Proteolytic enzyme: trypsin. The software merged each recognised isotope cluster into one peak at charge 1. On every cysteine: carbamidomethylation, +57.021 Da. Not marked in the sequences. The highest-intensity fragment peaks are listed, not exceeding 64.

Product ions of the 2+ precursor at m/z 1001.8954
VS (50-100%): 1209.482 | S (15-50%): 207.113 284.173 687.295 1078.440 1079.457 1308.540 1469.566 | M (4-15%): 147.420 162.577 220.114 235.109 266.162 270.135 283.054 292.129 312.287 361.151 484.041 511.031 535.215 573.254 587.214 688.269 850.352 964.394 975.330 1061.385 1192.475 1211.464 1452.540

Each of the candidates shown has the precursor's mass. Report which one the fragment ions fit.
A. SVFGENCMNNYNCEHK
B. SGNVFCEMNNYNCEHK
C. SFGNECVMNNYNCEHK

C
Matches among the b and y ions: 7 for A, 7 for B and 11 for C.

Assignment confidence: 99%
Identified fragments: 284.17 y2; 573.25 y4; 687.30 y5; 850.35 y6; 964.39 y7; 1078.44 y8; 1209.48 y9; 1308.54 y10; 235.11 b2; 292.13 b3; 535.22 b5; 266.16 y2-H2O; 207.11 a2